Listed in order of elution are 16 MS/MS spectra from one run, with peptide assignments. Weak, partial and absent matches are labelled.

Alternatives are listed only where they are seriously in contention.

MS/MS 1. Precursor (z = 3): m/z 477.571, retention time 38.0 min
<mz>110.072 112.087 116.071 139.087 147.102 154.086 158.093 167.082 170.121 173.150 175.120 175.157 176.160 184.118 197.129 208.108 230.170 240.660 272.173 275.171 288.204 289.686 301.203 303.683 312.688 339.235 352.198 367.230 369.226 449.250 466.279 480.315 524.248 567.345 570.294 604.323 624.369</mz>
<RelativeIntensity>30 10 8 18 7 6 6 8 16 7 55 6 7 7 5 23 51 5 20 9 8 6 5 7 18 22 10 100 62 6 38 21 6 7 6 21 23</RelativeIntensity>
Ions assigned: 110.07: imm(H), 112.09: imm(R-NH3), 158.09: y1-NH3, 175.12: y1, 184.12: b1^2, 230.17: cleaved tag, 240.66: b2^2, 272.17: y2, 275.17: b3-H2O^2, 303.68: b4-H2O^2, 312.69: b4^2, 339.24: a1, 352.20: y3-NH3, 367.23: b1, 369.23: y3, 449.25: y4-NH3, 466.28: y4, 480.32: b2, 567.35: b3, 624.37: b4
Call: (tmt)-HLSGSSS(ph)PPPR
Confidence: leaning, 70%
Other possibilities: (tmt)-HLSGSS(ph)SPPPR - doubtful, 15%; (tmt)-HLSGS(ph)SSPPPR - doubtful, 10%

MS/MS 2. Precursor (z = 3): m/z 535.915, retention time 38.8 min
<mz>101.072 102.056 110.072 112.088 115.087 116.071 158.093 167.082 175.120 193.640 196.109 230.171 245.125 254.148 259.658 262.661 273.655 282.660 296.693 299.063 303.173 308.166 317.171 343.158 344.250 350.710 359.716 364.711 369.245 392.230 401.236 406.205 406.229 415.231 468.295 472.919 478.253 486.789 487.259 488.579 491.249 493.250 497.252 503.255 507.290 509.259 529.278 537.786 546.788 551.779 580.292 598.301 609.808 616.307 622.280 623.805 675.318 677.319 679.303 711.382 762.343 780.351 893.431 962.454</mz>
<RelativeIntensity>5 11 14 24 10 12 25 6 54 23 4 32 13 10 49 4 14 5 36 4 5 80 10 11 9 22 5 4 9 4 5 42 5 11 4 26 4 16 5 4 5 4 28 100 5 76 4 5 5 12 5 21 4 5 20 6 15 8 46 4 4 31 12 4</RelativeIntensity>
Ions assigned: 102.06: imm(E), 112.09: imm(R-NH3), 158.09: y1-NH3, 175.12: y1, 193.64: b1^2, 230.17: cleaved tag, 245.13: y2-NH3, 273.66: b2^2, 308.17: b3-H3PO4^2, 364.71: b4-H3PO4^2, 406.21: y4, 415.23: b5-H3PO4^2, 487.26: b7-H3PO4^2, 503.26: prec-H3PO4^3, 529.28: b2-NH3, 551.78: b8-H3PO4^2, 580.29: b9-H3PO4^2, 622.28: y6, 623.81: b10-H3PO4^2, 679.30: y7, 762.34: y8-H2O, 780.35: y8, 893.43: y9, 962.45: y10-H3PO4
Call: (tmt)-RC(cam)S(ph)LTGSEGSSR
Confidence: confident, 99%

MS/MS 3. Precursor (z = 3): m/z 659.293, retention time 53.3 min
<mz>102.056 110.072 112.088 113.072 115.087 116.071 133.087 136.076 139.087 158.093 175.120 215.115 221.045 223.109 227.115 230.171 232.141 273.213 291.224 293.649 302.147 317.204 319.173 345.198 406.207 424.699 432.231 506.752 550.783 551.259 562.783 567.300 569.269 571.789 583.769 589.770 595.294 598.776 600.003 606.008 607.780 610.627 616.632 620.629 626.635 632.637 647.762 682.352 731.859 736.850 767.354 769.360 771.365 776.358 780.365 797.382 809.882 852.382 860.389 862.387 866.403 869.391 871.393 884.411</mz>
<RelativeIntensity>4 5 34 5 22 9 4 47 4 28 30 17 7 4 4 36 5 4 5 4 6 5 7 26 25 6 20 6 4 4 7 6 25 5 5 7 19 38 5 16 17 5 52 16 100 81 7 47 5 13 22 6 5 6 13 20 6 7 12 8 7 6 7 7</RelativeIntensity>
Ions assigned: 112.09: imm(R-NH3), 136.08: imm(Y), 158.09: y1-NH3, 175.12: y1, 215.12: y2-NH3, 230.17: cleaved tag, 232.14: y2, 302.15: y3-NH3, 317.20: a1, 319.17: y3, 345.20: b1, 406.21: y4, 432.23: b2, 506.75: b7^2, 551.26: y5-H2O, 567.30: a3, 569.27: y5, 595.29: b3, 598.78: b9-H3PO4^2, 626.64: prec-H3PO4^3, 647.76: b9^2, 682.35: y6, 736.85: b11-H3PO4^2, 767.35: y14-H3PO4^2, 769.36: b5, 797.38: y7, 866.40: y8-H3PO4
Call: (tmt)-DSYSSSRS(ph)DLYSSGR
Confidence: tentative, 45%
Other possibilities: (tmt)-DSYSSS(ph)RSDLYSSGR - doubtful, 35%; (tmt)-DSYS(ph)SSRSDLYSSGR - doubtful, 10%; (tmt)-DSYSS(ph)SRSDLYSSGR - doubtful, 10%

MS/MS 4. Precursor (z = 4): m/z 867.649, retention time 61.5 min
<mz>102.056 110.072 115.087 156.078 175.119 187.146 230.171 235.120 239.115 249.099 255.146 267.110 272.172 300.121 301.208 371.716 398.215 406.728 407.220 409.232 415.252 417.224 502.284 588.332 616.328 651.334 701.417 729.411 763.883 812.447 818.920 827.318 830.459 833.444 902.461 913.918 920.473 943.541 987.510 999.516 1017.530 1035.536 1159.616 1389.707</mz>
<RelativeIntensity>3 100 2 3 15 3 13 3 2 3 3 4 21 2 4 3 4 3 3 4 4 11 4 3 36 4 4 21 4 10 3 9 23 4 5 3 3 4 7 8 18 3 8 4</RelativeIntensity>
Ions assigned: 102.06: imm(E), 110.07: imm(H), 175.12: y1, 230.17: cleaved tag, 235.12: internal-HP, 239.12: internal-EH-CO, 249.10: internal-EH-H2O, 255.15: y2-NH3, 267.11: internal-EH, 272.17: y2, 301.21: b1, 409.23: y3, 415.25: b2, 417.22: y7-H3PO4^2, 502.28: b3, 588.33: a4, 616.33: b4, 651.33: y5, 701.42: a5, 729.41: b5, 763.88: b12^2, 812.45: b6-H2O, 830.46: b6, 833.44: y7-H3PO4, 920.47: y8-H3PO4, 943.54: b7, 1017.53: y9-H3PO4, 1159.62: b9, 1389.71: b11
Call: (tmt)-ANSNLTLTDTEHENTETDHPSS(ph)LQNHPR
Confidence: fairly confident, 90%
Other possibilities: (tmt)-ANSNLTLTDTEHENTETDHPS(ph)SLQNHPR - doubtful, 10%

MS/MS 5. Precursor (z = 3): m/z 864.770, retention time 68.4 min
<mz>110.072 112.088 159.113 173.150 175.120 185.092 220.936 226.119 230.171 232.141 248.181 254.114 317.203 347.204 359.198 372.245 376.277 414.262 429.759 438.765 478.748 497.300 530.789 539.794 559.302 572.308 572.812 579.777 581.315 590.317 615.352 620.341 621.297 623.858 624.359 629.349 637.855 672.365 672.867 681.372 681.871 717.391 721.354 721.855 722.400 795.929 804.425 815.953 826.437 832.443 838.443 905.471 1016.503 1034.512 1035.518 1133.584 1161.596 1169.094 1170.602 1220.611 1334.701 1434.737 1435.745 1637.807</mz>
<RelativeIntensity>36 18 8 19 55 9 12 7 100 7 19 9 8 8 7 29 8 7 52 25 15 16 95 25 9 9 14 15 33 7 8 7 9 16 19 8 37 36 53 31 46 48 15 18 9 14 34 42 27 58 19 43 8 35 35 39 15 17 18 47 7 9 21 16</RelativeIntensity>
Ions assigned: 112.09: imm(R-NH3), 175.12: y1, 185.09: internal-SP, 230.17: cleaved tag, 317.20: b1, 347.20: y3, 359.20: y7^2, 372.25: b3-H3PO4^2, 429.76: b4-H3PO4^2, 478.75: b4^2, 530.79: b6-H3PO4^2, 579.78: b6^2, 581.32: b7-H3PO4^2, 620.34: y6, 621.30: b7-H2O^2, 637.86: b8-H3PO4^2, 681.37: b9-H3PO4^2, 681.87: b9-H3PO4^2 13C, 717.39: y7, 721.35: b9-H2O^2, 721.86: b9-H2O^2 13C, 804.43: y8, 905.47: y9, 1016.50: y10-H2O, 1034.51: y10, 1035.52: y10 13C, 1133.58: y11, 1220.61: y12, 1434.74: y14
Call: (tmt)-SK(tmt)S(ph)DSDTLSVETSPSSVATR
Confidence: fairly confident, 85%
Other possibilities: (tmt)-S(ph)K(tmt)SDSDTLSVETSPSSVATR - doubtful, 15%

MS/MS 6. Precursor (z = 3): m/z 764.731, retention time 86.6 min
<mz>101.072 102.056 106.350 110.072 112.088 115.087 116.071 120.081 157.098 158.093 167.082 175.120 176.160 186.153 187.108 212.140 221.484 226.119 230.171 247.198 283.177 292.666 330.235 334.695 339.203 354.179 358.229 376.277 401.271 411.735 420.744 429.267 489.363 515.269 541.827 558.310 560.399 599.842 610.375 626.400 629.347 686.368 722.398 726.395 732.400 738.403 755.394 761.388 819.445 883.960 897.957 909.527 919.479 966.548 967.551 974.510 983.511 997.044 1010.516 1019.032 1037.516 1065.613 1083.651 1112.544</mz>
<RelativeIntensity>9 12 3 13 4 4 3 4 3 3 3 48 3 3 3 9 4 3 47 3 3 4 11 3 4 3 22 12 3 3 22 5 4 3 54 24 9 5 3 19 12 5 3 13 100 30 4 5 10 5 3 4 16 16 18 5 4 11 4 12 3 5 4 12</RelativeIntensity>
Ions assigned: 101.07: imm(Q), 102.06: imm(E), 112.09: imm(R-NH3), 158.09: y1-NH3, 175.12: y1, 230.17: cleaved tag, 330.24: a1, 339.20: internal-PQL, 358.23: b1, 401.27: a2, 429.27: b2, 541.83: y10^2, 558.31: b3, 626.40: y5, 629.35: b4, 686.37: b5, 755.39: b6-H3PO4, 909.53: y8-NH3, 966.55: y9-NH3, 967.55: y9-NH3 13C, 1065.61: y10-NH3, 1112.54: b9-H3PO4
Call: (tmt)-QAEAGS(ph)LEDVGSGRPQLLR
Confidence: confident, 99%

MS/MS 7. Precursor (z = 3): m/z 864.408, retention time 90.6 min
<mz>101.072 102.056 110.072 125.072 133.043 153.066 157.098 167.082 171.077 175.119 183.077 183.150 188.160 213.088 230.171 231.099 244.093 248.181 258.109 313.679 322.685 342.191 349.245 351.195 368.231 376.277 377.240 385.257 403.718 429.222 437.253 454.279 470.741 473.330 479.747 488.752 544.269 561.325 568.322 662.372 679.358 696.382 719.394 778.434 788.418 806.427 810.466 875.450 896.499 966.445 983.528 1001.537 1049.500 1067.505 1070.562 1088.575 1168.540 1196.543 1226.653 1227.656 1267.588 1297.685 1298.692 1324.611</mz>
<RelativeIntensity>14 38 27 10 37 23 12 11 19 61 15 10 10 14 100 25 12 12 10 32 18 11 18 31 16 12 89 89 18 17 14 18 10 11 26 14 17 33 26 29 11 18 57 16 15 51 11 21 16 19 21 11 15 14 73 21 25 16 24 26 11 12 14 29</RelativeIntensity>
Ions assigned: 101.07: imm(Q), 102.06: imm(E), 133.04: imm(C(cam)), 157.10: internal-GV, 175.12: y1, 213.09: internal-TE-H2O, 230.17: cleaved tag, 231.10: internal-TE, 258.11: internal-EAG, 349.25: a1, 368.23: y3-NH3, 377.24: b1, 385.26: y3, 454.28: y4-H3PO4, 561.33: b3, 568.32: y5-H3PO4, 662.37: b4, 696.38: y6-H3PO4, 719.39: b5, 778.43: a6, 788.42: b6-H2O, 806.43: b6, 896.50: y8-H3PO4, 983.53: y9-H3PO4, 1049.50: b8-H2O, 1067.51: b8, 1070.56: y10-H3PO4, 1168.54: y10, 1196.54: b9, 1226.65: y12-H3PO4, 1227.66: y12-H3PO4 13C, 1267.59: b10, 1297.69: y13-H3PO4, 1298.69: y13-H3PO4 13C, 1324.61: b11
Call: (tmt)-FPSTGSC(cam)TEAGVSSSLQNS(ph)PIR
Confidence: confident, 99%

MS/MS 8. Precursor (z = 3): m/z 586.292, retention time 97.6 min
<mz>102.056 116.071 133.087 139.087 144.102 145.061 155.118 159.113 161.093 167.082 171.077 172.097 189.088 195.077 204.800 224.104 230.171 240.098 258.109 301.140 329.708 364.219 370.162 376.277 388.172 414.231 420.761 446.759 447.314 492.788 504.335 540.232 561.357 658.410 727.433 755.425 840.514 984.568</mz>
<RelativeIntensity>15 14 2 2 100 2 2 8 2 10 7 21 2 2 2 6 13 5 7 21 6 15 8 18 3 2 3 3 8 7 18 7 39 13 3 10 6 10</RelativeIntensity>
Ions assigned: 102.06: imm(E), 230.17: cleaved tag, 329.71: y5^2, 364.22: y6-H3PO4^2, 376.28: y1, 504.34: y3, 561.36: y4, 658.41: y5, 727.43: y6-H3PO4
Call: (tmt)-SNGEVSES(ph)PGAGK(tmt)
Confidence: leaning, 80%
Other possibilities: (tmt)-SNGEVS(ph)ESPGAGK(tmt) - doubtful, 5%

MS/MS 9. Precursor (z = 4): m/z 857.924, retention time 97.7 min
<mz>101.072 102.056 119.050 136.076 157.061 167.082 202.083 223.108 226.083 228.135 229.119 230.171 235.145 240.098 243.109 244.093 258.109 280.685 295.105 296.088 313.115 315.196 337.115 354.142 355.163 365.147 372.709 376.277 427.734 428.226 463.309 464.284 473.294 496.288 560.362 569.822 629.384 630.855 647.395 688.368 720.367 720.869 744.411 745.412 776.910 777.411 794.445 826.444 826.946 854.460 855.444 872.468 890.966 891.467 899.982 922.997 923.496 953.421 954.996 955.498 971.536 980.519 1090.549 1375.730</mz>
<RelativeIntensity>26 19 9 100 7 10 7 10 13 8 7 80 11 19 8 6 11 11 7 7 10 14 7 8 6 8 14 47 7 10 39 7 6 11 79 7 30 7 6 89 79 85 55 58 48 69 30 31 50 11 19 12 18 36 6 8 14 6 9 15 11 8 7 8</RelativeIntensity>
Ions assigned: 101.07: imm(Q), 102.06: imm(E), 136.08: imm(Y), 202.08: internal-NS, 228.14: internal-VQ, 229.12: internal-DL, 230.17: cleaved tag, 240.10: internal-EQ-H2O, 243.11: internal-QN, 244.09: internal-QD, 258.11: internal-EQ, 280.69: y3^2, 315.20: y4-H3PO4^2, 372.71: y5-H3PO4^2, 376.28: y1, 463.31: y2, 496.29: b4^2, 560.36: y3, 569.82: b5^2, 629.38: y4-H3PO4, 720.37: b8^2, 720.87: b8^2 13C, 744.41: y5-H3PO4, 776.91: b9^2, 777.41: b9^2 13C, 826.44: b10^2, 826.95: b10^2 13C, 872.47: y6-H3PO4, 890.97: b11^2, 891.47: b11^2 13C, 953.42: y6-NH3, 955.00: b12^2, 955.50: b12^2 13C, 971.54: y7-H3PO4, 1375.73: b8-CH4SO
Call: (tmt)-M(ox)QK(tmt)EFGEDLVEQNSSYVQDS(ph)PSK(tmt)
Confidence: confident, 99%

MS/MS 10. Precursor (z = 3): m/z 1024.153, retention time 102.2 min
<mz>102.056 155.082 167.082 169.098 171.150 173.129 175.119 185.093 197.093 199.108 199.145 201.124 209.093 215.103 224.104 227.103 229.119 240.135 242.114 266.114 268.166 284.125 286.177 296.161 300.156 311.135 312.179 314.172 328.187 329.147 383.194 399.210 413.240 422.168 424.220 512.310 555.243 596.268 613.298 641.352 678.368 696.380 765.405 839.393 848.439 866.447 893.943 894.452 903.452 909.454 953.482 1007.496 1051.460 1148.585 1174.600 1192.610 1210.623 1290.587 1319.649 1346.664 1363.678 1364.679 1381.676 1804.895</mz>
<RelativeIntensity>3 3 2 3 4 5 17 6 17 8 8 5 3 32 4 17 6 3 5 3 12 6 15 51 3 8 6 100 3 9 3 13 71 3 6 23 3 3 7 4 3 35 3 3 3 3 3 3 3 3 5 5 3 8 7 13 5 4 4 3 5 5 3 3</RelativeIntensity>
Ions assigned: 102.06: imm(E), 167.08: internal-PS-H2O, 169.10: internal-PA, 171.15: internal-VV-CO, 173.13: internal-TV-CO, 175.12: y1, 185.09: internal-PS, 197.09: b2-H2O, 199.11: internal-EP-CO, 199.15: internal-VV, 201.12: internal-TV, 209.09: internal-EP-H2O, 215.10: b2, 224.10: internal-PSG-H2O, 227.10: internal-EP, 229.12: internal-VE, 240.14: internal-PAA, 242.11: internal-PSG, 286.18: a3, 296.16: b3-H2O, 300.16: internal-VEA, 312.18: y2, 314.17: b3, 328.19: internal-VVE, 329.15: internal-PSGS, 399.21: y3, 413.24: b4, 512.31: b5, 555.24: internal-PEPSGS, 641.35: b6, 678.37: y6-H2O, 696.38: y6, 765.41: y7-H3PO4, 866.45: y8-H3PO4, 953.48: y9-H3PO4, 1051.46: y9, 1192.61: y12-H3PO4, 1290.59: y12, 1363.68: y14-H3PO4, 1364.68: y14-H3PO4 13C, 1804.90: y19-H3PO4
Call: (ac)-ATVVVEATEPEPSGSIGNPAASTS(ph)PSLSHR
Confidence: fairly confident, 90%

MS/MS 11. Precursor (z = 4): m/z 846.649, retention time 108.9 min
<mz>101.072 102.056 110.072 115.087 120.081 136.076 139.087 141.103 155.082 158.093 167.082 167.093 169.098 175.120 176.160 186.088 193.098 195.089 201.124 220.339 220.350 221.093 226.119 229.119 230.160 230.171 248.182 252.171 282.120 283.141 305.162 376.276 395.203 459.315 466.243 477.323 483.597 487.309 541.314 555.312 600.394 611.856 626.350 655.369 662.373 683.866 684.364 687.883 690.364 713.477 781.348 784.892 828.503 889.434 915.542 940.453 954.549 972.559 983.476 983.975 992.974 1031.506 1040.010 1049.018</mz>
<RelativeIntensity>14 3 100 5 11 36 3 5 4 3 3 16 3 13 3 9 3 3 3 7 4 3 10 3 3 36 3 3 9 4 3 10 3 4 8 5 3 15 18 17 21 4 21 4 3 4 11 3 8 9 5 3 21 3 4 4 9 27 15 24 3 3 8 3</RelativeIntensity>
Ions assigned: 102.06: imm(E), 110.07: imm(H), 120.08: imm(F), 158.09: y1-NH3, 167.09: internal-GH-CO, 175.12: y1, 195.09: internal-GH, 201.12: internal-SI, 229.12: internal-LD, 230.17: cleaved tag, 282.12: internal-SGH, 305.16: y2-NH3, 395.20: internal-SGHL, 459.32: a3, 466.24: y4, 487.31: b3, 555.31: b9^2, 600.39: b4, 611.86: b10^2, 626.35: y9^2, 655.37: b11^2, 683.87: y10^2, 713.48: b5, 781.35: y7, 784.89: y12^2, 828.50: b6, 915.54: b7, 954.55: b8-H2O, 972.56: b8
Call: (tmt)-GSIILDSGHLSTAS(ph)S(ph)SDDLK(tmt)GEEGSFR
Confidence: doubtful, 35%
Other possibilities: (tmt)-GSIILDSGHLST(ph)ASS(ph)SDDLK(tmt)GEEGSFR - doubtful, 20%; (tmt)-GSIILDSGHLST(ph)AS(ph)SSDDLK(tmt)GEEGSFR - doubtful, 15%; (tmt)-GSIILDSGHLS(ph)TASS(ph)SDDLK(tmt)GEEGSFR - doubtful, 5%

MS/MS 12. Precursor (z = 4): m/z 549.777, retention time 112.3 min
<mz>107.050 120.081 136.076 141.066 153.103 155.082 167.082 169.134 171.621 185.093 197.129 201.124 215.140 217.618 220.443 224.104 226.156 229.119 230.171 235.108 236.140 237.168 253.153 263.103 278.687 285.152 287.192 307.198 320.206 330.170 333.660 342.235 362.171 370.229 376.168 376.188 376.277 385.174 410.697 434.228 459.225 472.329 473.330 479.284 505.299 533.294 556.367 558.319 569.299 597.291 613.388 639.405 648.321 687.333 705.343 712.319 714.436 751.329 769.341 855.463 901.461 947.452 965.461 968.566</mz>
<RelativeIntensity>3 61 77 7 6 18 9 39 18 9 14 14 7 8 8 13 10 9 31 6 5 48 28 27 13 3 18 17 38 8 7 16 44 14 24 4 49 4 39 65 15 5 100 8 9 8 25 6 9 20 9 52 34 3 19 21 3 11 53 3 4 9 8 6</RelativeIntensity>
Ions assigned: 120.08: imm(F), 136.08: imm(Y), 155.08: internal-GP, 169.13: internal-PV-CO, 197.13: internal-PV, 201.12: internal-DL-CO, 215.14: internal-LT, 229.12: internal-DL, 230.17: cleaved tag, 235.11: internal-FD-CO, 237.17: y2^2, 263.10: internal-FD, 278.69: y3-H3PO4^2, 287.19: b1, 362.17: internal-VFD, 370.23: b2-CH4SO, 376.19: internal-FDL, 376.28: y1, 434.23: b2, 459.23: internal-PVFD, 473.33: y2, 533.29: b3-CH4SO, 556.37: y3-H3PO4, 569.30: a3, 597.29: b3, 648.32: b4-CH4SO, 705.34: b5-CH4SO, 712.32: b4, 751.33: b5-H2O, 769.34: b5, 901.46: b7-CH4SO, 947.45: b7-H2O, 965.46: b7
Call: (tmt)-GM(ox)YDGPVFDLTTT(ph)PK(tmt)
Confidence: fairly confident, 95%

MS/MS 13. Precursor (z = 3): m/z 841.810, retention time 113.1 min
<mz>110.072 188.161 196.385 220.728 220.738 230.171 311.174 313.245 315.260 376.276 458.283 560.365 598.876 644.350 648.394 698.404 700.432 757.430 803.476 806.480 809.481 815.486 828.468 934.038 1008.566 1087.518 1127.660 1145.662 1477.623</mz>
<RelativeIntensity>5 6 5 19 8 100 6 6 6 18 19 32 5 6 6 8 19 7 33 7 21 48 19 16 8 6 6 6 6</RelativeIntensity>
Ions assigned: 230.17: cleaved tag, 311.17: internal-PNV, 315.26: a1, 376.28: y1, 458.28: b2, 560.37: y3, 644.35: b4, 700.43: b9^2, 757.43: b5, 815.49: y6-H3PO4, 828.47: b6
Call: (tmt)-LDGELAITK(tmt)PNVSS(ph)PSK(tmt)
Confidence: leaning, 75%
Other possibilities: (tmt)-LDGELAITK(tmt)PNVS(ph)SPSK(tmt) - doubtful, 25%

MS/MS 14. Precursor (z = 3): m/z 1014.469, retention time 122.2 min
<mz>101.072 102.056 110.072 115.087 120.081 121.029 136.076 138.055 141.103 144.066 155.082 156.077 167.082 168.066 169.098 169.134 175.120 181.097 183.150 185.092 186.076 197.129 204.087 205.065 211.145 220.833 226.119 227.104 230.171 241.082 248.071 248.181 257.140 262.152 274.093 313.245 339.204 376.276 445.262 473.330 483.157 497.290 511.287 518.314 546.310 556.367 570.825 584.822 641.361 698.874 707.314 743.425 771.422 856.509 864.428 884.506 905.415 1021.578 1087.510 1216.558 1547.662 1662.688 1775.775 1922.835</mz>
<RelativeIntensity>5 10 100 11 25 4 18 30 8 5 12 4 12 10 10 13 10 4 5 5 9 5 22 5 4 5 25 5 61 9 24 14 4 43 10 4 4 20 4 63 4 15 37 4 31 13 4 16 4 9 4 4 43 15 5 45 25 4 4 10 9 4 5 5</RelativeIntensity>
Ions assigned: 101.07: imm(Q), 102.06: imm(E), 110.07: imm(H), 120.08: imm(F), 175.12: y1, 226.12: internal-PQ, 230.17: cleaved tag, 262.15: y2, 339.20: internal-PQL, 445.26: b2, 511.29: b7^2, 518.31: a3, 546.31: b3, 584.82: b8^2, 641.36: b9^2, 698.87: b10^2, 707.31: y6, 743.43: a5, 771.42: b5, 856.51: a6, 864.43: b13^2, 884.51: b6, 905.42: y8, 1087.51: y10-H3PO4, 1216.56: y11-H3PO4, 1547.66: y14-H3PO4, 1662.69: y15-H3PO4, 1775.78: y16-H3PO4, 1922.84: y17-H3PO4
Call: (tmt)-SQTPQLHFLDTDDEIS(ph)PTSWGDSR
Confidence: confident, 99%

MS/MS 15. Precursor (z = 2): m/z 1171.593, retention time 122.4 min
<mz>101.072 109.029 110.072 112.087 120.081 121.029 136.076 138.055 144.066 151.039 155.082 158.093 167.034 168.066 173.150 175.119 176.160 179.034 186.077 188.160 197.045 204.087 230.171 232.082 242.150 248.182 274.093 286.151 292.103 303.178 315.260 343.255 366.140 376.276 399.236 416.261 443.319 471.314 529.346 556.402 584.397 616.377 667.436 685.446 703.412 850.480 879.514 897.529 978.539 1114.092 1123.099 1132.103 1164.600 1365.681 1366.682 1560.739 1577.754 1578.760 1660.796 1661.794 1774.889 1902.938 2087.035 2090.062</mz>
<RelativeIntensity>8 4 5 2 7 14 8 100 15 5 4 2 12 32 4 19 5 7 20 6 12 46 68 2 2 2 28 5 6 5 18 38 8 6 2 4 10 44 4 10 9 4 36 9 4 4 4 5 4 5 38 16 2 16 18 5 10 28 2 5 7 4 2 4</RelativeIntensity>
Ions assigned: 101.07: imm(Q), 112.09: imm(R-NH3), 120.08: imm(F), 158.09: y1-NH3, 175.12: y1, 230.17: cleaved tag, 286.15: y2-NH3, 303.18: y2, 315.26: a1, 343.26: b1, 399.24: y3-NH3, 416.26: y3, 443.32: a2, 471.31: b2, 529.35: y4, 556.40: a3, 584.40: b3, 616.38: y5, 667.44: b4-H3PO4, 703.41: y6, 850.48: y7, 879.51: b6-H3PO4, 978.54: y8, 1164.60: y10, 1365.68: y12, 1366.68: y12 13C, 1560.74: y14-NH3, 1577.75: y14, 1660.80: y15-H3PO4
Call: (tmt)-LQIT(ph)PDSNGEQFSSLIQR
Confidence: confident, 99%

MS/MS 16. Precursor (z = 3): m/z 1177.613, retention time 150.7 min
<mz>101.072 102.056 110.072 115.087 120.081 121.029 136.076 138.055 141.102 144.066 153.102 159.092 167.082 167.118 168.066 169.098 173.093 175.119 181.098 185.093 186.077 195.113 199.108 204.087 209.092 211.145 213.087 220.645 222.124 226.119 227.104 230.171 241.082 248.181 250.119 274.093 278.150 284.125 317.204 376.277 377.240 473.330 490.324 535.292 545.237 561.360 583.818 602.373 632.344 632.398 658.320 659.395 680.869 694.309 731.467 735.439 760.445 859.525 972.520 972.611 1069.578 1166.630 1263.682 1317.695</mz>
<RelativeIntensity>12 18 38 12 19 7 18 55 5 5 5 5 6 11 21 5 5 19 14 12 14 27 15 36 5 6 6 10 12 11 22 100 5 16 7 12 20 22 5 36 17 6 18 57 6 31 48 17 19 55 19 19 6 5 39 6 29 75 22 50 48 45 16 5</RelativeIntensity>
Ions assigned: 101.07: imm(Q), 102.06: imm(E), 120.08: imm(F), 167.12: internal-PP-CO, 185.09: internal-PD-CO, 195.11: internal-PP, 199.11: internal-PE-CO, 209.09: internal-PE-H2O, 211.15: internal-LP, 213.09: internal-PD, 227.10: internal-PE, 230.17: cleaved tag, 284.13: internal-PEG, 376.28: y1, 377.24: b1, 490.32: b2, 535.29: y8^2, 545.24: internal-PEGFN, 561.36: b3, 583.82: y9^2, 602.37: y3, 632.34: y10^2, 632.40: b4, 658.32: internal-PEGFNL, 659.40: y4, 680.87: y11^2, 731.47: b5, 760.45: y5, 859.53: b6, 972.52: y7, 972.61: b7, 1069.58: y8, 1166.63: y9, 1263.68: y10
Call: (tmt)-FLAAVQLPEGFNLLC(cam)ST(ph)PPPPPDTGPEK(tmt)
Confidence: leaning, 75%
Other possibilities: (tmt)-FLAAVQLPEGFNLLC(cam)S(ph)TPPPPPDTGPEK(tmt) - doubtful, 25%

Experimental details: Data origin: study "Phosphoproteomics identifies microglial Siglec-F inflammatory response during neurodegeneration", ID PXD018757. Material from Mus musculus was analysed. Conditions of this sample: method: TMT labelled, phosphopeptide enrichment, LC-MS/MS. Protein digestion was performed with trypsin. Fragmentation by HCD.